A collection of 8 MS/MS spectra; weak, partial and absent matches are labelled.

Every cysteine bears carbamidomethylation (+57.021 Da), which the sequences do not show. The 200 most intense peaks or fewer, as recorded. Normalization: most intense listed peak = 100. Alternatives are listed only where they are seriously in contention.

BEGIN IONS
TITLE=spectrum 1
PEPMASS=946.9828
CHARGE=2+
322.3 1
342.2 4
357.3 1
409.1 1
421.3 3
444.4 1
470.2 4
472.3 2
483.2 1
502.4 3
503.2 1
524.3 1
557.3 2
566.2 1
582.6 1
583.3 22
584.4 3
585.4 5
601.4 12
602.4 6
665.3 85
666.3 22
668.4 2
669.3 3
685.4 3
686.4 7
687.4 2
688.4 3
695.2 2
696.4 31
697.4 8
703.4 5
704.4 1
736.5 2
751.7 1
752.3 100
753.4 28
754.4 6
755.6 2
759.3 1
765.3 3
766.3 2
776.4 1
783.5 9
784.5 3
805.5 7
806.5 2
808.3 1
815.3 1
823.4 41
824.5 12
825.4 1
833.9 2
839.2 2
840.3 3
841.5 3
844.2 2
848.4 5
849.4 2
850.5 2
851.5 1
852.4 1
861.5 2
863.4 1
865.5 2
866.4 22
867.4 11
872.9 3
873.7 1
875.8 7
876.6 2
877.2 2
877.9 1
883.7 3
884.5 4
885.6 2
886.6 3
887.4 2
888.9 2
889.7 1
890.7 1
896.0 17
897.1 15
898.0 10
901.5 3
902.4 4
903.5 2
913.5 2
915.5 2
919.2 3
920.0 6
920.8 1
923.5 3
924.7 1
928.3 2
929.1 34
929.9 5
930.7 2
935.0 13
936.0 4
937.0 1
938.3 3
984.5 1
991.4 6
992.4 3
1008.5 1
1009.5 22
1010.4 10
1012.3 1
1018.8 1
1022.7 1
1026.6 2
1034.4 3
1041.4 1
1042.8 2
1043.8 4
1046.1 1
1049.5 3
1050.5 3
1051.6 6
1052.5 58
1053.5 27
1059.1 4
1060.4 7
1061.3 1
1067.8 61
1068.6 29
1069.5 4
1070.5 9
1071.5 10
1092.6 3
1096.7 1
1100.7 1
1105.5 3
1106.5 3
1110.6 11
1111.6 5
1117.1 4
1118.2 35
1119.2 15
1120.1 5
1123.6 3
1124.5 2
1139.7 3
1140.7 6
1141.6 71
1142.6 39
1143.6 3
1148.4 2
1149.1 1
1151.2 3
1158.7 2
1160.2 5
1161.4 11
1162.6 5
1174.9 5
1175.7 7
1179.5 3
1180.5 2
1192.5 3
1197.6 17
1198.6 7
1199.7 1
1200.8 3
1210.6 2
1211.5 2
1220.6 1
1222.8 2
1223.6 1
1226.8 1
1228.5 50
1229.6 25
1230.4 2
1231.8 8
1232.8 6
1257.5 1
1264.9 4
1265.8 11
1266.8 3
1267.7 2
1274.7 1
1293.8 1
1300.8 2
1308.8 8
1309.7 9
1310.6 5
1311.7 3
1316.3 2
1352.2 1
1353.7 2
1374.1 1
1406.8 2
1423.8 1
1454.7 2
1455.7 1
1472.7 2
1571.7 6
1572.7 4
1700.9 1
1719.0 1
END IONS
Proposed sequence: [+42.0106]-AEVQLLSTWASPFVM[+15.9949]R
Estimated confidence: near certain
Formula: C86H133N21O25S
Organism: Ceratopteris richardii
Labelled peaks: 421.3 (y3); 665.3 (y5); 752.3 (y6); 823.4 (y7); 1009.5 (y8); 1110.6 (y9); 1197.6 (y10); 342.2 (b3); 470.2 (b4); 583.3 (b5); 696.4 (b6); 783.5 (b7); 884.5 (b8); 1070.5 (b9); 1141.6 (b10); 1228.5 (b11); 1571.7 (b14); 805.5 (y7-18); 1092.6 (y9-18); 1179.5 (y10-18); 866.4 (b8-18); 1052.5 (b9-18); 1123.6 (b10-18); 584.4 (b5 isotope); 666.3 (y5 isotope); 697.4 (b6 isotope); 753.4 (y6 isotope); 784.5 (b7 isotope); 806.5 (y7-18 isotope); 824.5 (y7 isotope); 885.6 (b8 isotope); 1010.4 (y8 isotope); 1111.6 (y9 isotope); 1142.6 (b10 isotope); 1198.6 (y10 isotope); 1229.6 (b11 isotope); 1572.7 (b14 isotope)

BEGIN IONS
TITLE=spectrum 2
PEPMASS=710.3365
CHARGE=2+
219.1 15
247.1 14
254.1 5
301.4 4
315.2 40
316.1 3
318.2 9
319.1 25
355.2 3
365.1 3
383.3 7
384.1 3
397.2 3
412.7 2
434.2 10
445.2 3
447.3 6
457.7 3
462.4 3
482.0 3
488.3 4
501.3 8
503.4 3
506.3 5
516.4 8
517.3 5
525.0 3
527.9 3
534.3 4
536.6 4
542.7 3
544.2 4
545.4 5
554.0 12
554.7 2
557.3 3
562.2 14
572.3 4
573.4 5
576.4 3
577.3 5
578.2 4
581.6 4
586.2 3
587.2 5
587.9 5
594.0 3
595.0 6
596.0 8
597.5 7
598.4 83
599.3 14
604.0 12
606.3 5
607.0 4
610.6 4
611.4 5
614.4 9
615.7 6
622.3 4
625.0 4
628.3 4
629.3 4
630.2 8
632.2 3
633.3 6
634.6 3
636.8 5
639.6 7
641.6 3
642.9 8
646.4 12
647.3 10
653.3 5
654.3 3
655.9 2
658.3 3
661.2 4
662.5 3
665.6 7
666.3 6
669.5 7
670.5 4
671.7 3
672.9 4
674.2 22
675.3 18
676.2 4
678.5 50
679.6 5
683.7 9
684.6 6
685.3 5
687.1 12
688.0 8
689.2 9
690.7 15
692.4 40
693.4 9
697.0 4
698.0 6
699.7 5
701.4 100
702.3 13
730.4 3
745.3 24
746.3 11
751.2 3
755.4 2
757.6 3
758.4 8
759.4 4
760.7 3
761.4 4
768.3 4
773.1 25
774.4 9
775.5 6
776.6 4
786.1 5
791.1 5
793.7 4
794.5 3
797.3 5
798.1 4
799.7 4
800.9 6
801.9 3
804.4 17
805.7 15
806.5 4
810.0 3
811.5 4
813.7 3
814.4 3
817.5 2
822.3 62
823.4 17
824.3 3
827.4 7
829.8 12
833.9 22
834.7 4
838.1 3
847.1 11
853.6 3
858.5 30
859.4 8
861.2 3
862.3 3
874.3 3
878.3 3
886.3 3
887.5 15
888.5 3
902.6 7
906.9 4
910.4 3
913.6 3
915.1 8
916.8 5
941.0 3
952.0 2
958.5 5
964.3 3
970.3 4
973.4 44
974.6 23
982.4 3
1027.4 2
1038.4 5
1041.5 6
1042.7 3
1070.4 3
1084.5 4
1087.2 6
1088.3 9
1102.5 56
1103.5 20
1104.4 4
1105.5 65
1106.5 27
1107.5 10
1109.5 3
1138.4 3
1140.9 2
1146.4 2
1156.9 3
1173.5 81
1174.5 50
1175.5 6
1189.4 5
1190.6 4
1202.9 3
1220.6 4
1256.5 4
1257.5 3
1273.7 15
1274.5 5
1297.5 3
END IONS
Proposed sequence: M[+15.9949]VAEDLM[+15.9949]PWPAK
Estimated confidence: near certain
Formula: C63H98N14O19S2
Organism: Ceratopteris richardii
Labelled peaks: 315.2 (y3); 501.3 (y4); 598.4 (y5); 745.3 (y6); 858.5 (y7); 973.4 (y8); 1102.5 (y9); 1173.5 (y10); 247.1 (b2); 318.2 (b3); 562.2 (b5); 675.3 (b6); 822.3 (b7); 1105.5 (b9); 1273.7 (b11); 1084.5 (y9-18); 544.2 (b5-18); 804.4 (b7-18); 219.1 (a2); 701.4 (p-18^2+); 599.3 (y5 isotope); 676.2 (b6 isotope); 746.3 (y6 isotope); 823.4 (b7 isotope); 859.4 (y7 isotope); 974.6 (y8 isotope); 1103.5 (y9 isotope); 1106.5 (b9 isotope); 1174.5 (y10 isotope); 1274.5 (b11 isotope)

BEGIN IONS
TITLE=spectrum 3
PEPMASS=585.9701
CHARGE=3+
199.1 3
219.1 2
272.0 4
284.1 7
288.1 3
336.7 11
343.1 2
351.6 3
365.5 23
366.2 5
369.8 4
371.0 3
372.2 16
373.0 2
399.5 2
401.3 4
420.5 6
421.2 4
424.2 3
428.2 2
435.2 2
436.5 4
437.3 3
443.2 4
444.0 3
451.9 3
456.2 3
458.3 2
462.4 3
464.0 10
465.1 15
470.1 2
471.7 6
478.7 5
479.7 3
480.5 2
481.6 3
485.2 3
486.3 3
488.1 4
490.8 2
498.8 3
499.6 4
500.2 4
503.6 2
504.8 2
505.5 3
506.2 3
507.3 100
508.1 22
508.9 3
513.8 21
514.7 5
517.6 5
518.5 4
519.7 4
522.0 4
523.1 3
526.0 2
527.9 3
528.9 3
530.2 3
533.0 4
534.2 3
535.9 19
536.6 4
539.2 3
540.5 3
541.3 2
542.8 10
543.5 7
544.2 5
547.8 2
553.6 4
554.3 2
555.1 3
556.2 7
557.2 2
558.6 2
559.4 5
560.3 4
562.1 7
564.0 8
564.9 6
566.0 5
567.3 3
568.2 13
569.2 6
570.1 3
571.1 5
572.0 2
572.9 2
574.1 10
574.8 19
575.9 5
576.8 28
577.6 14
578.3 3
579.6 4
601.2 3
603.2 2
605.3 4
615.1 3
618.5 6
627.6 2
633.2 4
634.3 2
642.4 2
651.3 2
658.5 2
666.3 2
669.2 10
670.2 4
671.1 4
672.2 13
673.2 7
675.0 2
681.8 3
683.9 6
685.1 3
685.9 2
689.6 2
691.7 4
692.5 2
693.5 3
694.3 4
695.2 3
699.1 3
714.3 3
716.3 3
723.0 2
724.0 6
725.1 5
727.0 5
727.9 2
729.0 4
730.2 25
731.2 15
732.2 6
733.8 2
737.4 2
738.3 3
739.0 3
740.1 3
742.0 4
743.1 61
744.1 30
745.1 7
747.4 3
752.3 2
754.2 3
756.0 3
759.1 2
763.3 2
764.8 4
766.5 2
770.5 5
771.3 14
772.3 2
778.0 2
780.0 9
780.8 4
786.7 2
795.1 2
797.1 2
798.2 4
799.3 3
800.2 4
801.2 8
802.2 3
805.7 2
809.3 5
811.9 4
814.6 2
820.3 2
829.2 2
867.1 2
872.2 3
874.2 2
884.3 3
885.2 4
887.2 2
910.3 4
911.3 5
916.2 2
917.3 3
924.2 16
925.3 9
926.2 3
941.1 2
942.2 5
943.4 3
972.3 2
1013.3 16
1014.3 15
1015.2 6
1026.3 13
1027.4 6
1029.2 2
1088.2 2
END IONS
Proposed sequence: [+42.0106]-MEDLPDALVQNILSR
Estimated confidence: likely
Labelled peaks: 488.1 (y4); 730.2 (y6); 365.5 (y6^2+); 1013.3 (y9); 507.3 (y9^2+); 743.1 (b6); 372.2 (b6^2+); 464.0 (b8^2+); 1026.3 (b9); 513.8 (b9^2+); 731.2 (y6 isotope); 744.1 (b6 isotope); 1027.4 (b9 isotope)

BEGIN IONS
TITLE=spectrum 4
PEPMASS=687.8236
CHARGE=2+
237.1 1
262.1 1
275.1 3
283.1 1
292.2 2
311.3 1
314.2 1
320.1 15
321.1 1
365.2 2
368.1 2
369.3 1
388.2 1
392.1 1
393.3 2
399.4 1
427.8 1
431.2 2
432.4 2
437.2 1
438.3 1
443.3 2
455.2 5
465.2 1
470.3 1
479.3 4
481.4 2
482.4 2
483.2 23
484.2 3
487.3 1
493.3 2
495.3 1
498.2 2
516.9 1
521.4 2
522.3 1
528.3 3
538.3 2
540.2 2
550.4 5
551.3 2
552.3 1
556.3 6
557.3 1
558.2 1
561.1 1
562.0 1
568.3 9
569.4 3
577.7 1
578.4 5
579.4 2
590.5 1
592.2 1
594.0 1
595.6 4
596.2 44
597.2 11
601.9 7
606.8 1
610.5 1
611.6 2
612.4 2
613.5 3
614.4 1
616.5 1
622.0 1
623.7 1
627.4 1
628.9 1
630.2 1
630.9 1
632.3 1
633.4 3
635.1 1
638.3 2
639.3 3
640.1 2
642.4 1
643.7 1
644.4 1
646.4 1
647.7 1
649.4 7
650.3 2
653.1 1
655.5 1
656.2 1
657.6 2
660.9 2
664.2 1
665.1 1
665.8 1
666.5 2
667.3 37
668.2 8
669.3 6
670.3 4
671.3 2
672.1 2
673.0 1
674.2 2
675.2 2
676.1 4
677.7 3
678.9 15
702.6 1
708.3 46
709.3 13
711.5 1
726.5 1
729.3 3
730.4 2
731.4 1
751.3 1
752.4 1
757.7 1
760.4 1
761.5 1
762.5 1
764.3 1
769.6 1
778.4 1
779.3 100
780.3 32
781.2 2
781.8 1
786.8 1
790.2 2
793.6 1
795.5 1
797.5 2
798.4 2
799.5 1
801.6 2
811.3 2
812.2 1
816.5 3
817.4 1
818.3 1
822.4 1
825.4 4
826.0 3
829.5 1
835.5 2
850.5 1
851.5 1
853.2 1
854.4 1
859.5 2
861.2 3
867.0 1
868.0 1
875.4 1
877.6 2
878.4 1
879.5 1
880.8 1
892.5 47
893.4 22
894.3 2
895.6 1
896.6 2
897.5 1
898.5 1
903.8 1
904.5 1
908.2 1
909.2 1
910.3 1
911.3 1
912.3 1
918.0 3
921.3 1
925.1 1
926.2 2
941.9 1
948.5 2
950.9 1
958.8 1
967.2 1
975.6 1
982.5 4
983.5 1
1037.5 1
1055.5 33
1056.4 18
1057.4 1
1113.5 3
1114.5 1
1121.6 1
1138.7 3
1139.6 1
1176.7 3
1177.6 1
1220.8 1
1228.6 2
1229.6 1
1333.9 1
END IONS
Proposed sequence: DGFYIAPAFMDK
Estimated confidence: near certain
Formula: C65H91N13O18S
Labelled peaks: 540.2 (y4); 708.3 (y6); 779.3 (y7); 892.5 (y8); 1055.5 (y9); 528.3 (y9^2+); 601.9 (y10^2+); 320.1 (b3); 483.2 (b4); 596.2 (b5); 667.3 (b6); 835.5 (b8); 982.5 (b9); 1113.5 (b10); 578.4 (b5-18); 649.4 (b6-18); 455.2 (a4); 568.3 (a5); 639.3 (a6); 678.9 (p-18^2+); 484.2 (b4 isotope); 579.4 (b5-18 isotope); 597.2 (b5 isotope); 668.2 (b6 isotope); 709.3 (y6 isotope); 780.3 (y7 isotope); 893.4 (y8 isotope); 983.5 (b9 isotope); 1056.4 (y9 isotope); 1114.5 (b10 isotope)

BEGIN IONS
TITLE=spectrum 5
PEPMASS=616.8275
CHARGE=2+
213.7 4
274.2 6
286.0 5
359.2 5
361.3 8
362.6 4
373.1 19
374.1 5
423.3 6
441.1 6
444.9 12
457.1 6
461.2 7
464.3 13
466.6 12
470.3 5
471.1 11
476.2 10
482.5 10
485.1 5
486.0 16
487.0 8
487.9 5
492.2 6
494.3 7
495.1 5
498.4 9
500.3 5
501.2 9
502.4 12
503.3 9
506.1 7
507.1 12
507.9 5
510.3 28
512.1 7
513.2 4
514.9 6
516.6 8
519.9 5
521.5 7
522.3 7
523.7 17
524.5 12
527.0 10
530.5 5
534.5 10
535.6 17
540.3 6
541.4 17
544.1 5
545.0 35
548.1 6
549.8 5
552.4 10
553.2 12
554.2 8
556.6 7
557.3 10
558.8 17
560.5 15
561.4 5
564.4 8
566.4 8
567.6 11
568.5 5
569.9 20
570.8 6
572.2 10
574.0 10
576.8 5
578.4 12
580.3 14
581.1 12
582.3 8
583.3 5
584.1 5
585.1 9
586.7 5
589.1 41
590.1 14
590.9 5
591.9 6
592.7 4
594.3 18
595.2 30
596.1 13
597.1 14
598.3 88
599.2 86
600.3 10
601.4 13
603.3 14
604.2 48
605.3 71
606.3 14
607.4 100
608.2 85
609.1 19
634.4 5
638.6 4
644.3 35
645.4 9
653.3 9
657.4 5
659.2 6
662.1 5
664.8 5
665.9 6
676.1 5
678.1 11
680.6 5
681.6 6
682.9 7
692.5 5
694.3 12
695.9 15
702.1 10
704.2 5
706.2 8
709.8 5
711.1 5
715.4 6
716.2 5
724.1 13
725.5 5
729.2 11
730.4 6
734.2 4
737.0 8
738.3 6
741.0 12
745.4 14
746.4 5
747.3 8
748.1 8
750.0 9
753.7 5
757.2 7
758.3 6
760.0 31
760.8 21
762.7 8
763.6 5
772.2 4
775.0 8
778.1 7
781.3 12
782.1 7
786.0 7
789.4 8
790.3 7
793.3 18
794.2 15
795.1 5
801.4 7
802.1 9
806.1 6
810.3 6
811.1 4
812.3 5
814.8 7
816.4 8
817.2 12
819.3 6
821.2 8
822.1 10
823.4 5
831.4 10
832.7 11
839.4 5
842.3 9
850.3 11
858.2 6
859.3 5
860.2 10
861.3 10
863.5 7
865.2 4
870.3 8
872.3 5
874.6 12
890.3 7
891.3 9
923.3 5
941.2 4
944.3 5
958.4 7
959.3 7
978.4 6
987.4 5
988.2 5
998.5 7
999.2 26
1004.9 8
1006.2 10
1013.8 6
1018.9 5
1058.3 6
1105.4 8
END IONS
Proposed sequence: GSTDDISAIVVR
Estimated confidence: very likely
Formula: C51H89N15O20
Organism: Ceratopteris richardii
Labelled peaks: 373.1 (y3); 486.0 (y4); 557.3 (y5); 644.3 (y6); 987.4 (y9); 545.0 (y10^2+); 476.2 (b5); 589.1 (b6); 676.1 (b7); 747.3 (b8); 860.2 (b9); 1058.3 (b11); 729.2 (b8-18); 842.3 (b9-18); 607.4 (p-18^2+); 374.1 (y3 isotope); 590.1 (b6 isotope); 645.4 (y6 isotope); 730.4 (b8-18 isotope)

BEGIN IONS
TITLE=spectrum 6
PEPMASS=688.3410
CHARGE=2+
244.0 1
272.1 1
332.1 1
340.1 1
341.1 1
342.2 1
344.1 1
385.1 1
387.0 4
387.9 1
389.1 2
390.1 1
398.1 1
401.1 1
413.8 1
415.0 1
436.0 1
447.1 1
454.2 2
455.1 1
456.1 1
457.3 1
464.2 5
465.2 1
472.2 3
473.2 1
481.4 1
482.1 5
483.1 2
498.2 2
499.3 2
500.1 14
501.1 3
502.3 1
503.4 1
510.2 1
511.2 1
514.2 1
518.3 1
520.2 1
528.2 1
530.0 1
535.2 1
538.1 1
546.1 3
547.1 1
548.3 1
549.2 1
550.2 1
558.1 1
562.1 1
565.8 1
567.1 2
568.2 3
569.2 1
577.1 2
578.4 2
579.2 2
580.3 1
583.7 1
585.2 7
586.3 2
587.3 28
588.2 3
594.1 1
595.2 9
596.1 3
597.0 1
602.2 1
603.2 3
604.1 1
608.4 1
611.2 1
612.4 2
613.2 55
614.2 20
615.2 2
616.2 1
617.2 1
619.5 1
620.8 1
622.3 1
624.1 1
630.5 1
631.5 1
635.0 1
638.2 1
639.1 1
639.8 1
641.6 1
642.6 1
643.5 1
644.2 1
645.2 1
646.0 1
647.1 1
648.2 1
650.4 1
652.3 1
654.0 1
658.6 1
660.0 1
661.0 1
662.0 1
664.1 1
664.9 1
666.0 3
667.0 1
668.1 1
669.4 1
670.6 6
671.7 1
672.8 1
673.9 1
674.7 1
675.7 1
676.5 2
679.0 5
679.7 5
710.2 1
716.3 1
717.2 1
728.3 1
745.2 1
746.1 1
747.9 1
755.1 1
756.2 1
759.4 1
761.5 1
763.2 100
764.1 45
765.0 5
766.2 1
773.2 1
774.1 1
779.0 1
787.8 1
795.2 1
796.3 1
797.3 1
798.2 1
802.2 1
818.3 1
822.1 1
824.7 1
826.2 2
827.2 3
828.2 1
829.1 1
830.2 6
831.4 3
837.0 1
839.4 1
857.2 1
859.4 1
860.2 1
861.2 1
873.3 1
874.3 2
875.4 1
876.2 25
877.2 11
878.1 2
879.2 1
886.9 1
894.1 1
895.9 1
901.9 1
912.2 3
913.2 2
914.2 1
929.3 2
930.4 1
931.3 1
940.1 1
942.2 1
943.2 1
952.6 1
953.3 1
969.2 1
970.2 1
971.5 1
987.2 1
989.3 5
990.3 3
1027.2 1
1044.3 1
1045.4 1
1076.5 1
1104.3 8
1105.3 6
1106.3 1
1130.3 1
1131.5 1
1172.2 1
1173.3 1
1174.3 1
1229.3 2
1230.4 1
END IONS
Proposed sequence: DGVDLLPSDPYGK
Estimated confidence: near certain
Formula: C61H94N14O22
Labelled peaks: 464.2 (y4); 666.0 (y6); 763.2 (y7); 876.2 (y8); 989.3 (y9); 1104.3 (y10); 387.0 (b4); 500.1 (b5); 613.2 (b6); 912.2 (b9); 482.1 (b5-18); 595.2 (b6-18); 585.2 (a6); 387.9 (b4 isotope); 465.2 (y4 isotope); 483.1 (b5-18 isotope); 501.1 (b5 isotope); 614.2 (b6 isotope); 667.0 (y6 isotope); 764.1 (y7 isotope); 877.2 (y8 isotope); 913.2 (b9 isotope); 990.3 (y9 isotope); 1105.3 (y10 isotope)

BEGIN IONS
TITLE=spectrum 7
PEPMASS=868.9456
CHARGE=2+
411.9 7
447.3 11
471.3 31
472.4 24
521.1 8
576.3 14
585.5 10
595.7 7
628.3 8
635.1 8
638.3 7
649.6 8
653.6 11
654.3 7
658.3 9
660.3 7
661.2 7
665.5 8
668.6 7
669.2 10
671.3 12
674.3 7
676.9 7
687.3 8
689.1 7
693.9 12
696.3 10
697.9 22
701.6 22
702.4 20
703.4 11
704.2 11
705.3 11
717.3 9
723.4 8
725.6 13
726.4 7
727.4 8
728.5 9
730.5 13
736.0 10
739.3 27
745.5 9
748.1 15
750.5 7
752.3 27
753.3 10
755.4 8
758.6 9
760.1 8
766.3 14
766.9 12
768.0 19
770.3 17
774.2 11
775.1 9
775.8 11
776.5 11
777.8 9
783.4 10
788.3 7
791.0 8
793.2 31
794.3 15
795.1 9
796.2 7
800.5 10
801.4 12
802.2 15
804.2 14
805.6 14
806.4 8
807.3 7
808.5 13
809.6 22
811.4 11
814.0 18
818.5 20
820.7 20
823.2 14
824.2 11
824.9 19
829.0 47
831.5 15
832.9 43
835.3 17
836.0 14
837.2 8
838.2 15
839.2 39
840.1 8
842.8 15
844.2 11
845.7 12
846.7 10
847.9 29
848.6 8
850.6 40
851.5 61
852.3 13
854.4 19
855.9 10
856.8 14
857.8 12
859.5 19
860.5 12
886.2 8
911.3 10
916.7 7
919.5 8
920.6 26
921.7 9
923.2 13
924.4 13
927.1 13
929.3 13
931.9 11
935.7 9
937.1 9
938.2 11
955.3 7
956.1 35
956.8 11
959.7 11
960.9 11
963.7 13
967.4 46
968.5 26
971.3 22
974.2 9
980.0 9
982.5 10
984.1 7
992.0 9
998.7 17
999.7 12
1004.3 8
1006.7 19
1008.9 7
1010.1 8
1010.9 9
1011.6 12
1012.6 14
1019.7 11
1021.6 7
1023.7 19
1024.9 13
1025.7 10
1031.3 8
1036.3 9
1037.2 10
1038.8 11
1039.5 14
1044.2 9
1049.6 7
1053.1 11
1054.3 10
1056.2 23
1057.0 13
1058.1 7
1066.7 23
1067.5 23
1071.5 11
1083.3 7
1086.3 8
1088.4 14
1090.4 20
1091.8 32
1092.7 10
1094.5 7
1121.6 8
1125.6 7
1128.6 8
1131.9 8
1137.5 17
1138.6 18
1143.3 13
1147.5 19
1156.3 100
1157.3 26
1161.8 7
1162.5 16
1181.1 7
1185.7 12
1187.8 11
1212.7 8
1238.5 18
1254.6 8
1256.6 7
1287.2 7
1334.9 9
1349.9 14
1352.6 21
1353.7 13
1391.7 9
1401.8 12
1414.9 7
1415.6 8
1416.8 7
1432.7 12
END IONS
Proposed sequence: GITINTAVVEYESANR
Estimated confidence: very likely
Formula: C74H121N21O27
Organism: Ceratopteris richardii
Labelled peaks: 447.3 (y4); 576.3 (y5); 739.3 (y6); 967.4 (y8); 1137.5 (y10); 1238.5 (y11); 1352.6 (y12); 676.9 (y12^2+); 671.3 (b7); 770.3 (b8); 1161.8 (b11); 1049.6 (y9-17); 851.5 (b9-18); 471.3 (a5); 852.3 (b9-18 isotope); 968.5 (y8 isotope); 1353.7 (y12 isotope)

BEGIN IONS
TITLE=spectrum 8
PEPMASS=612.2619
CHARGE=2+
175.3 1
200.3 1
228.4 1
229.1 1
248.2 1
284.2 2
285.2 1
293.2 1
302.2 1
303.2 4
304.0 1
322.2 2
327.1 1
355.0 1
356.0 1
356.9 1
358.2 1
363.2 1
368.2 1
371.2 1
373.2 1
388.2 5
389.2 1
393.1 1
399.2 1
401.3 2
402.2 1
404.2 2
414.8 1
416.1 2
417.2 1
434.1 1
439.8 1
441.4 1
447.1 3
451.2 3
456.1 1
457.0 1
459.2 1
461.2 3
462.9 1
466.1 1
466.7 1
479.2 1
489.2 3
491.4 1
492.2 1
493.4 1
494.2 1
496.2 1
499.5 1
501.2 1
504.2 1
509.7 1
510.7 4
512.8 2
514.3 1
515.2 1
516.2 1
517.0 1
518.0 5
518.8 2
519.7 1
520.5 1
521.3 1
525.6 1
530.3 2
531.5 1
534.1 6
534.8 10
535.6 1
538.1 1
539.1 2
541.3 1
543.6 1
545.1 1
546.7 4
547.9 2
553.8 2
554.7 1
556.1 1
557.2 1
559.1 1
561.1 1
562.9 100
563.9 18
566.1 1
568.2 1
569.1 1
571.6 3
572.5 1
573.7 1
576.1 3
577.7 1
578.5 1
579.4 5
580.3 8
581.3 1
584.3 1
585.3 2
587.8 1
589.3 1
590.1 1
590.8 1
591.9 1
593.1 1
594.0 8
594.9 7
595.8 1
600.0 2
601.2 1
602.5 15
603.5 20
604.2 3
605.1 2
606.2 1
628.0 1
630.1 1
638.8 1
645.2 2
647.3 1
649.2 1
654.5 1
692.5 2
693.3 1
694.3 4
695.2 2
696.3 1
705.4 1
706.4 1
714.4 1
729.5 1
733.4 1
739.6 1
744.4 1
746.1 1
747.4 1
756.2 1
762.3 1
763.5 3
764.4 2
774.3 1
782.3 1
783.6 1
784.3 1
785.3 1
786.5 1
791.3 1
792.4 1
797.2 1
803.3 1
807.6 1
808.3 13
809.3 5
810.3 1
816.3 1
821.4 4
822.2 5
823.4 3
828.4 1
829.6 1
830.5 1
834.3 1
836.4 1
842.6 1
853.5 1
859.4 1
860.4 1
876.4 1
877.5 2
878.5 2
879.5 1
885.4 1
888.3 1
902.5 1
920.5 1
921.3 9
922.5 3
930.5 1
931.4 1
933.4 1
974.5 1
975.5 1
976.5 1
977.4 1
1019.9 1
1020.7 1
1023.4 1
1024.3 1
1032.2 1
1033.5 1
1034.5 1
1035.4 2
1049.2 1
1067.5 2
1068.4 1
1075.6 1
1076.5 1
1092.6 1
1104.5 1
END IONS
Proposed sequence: MGNINDQEM[+15.9949]R
Estimated confidence: near certain
Formula: C46H78N16O19S2
Organism: Ceratopteris richardii
Labelled peaks: 451.2 (y3); 579.4 (y4); 694.3 (y5); 808.3 (y6); 921.3 (y7); 461.2 (y7^2+); 303.2 (b3); 388.2 (a4); 603.5 (p-18^2+); 695.2 (y5 isotope); 809.3 (y6 isotope); 922.5 (y7 isotope)

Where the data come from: Taxon: Ceratopteris richardii. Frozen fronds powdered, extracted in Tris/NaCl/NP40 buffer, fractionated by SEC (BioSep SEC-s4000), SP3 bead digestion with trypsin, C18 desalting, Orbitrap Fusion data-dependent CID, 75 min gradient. The peptides result from digestion with trypsin. Tandem mass spectra were obtained on Orbitrap Fusion. Fragment m/z values are accurate only to about 0.5.